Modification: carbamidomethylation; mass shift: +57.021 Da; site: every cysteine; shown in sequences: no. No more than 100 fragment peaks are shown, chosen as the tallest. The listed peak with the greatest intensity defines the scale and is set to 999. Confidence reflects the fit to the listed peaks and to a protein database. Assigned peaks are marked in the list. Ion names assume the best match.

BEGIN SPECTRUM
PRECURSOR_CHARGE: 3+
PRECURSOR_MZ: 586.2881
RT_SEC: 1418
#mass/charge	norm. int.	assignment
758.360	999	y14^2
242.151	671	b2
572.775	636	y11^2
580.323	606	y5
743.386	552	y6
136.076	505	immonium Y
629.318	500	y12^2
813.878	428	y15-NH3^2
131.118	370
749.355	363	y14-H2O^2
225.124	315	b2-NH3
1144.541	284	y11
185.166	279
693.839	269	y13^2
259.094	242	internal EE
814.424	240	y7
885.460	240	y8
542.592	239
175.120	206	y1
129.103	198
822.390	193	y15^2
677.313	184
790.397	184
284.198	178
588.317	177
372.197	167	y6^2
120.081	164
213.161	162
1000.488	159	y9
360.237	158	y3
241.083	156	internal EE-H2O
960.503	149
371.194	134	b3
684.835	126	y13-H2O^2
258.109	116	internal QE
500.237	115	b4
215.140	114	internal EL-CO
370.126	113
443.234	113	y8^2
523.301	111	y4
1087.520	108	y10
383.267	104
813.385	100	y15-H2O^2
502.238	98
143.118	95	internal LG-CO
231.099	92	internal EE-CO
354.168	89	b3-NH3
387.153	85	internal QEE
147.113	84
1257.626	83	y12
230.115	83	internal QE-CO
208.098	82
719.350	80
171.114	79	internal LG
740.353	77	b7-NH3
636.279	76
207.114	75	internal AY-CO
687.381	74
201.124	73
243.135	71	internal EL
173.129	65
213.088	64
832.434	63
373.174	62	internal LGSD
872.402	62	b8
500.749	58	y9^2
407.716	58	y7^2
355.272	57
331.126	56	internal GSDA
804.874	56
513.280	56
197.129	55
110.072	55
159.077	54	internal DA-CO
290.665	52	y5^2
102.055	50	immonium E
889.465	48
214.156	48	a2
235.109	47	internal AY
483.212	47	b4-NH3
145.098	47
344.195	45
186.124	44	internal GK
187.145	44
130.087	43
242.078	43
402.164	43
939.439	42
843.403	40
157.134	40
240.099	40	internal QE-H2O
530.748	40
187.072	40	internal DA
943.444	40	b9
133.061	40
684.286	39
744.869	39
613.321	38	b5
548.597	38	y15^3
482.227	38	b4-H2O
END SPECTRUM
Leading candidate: IQEELGSDAAYGYGKR (99%)
Mods: none
Error: -0.2 ppm
Matched intensity: 72%
Backbone bonds with an ion: 14 of 15
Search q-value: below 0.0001
Observed mass: 1755.842 Da
Residues the ladder does not order: G14-K15

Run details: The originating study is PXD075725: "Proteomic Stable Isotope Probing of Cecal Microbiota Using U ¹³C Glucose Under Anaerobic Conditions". Recorded for this sample: organism: mouse cecal microbiota; treatment: 100% U-13C glucose labelling; medium: deoxygenated M9 medium with 0.3 g/L sodium thioglycolate; setting: anaerobic incubation. The enzyme used for digestion was trypsin. Fragmentation: HCD; instrument: Orbitrap Fusion Lumos.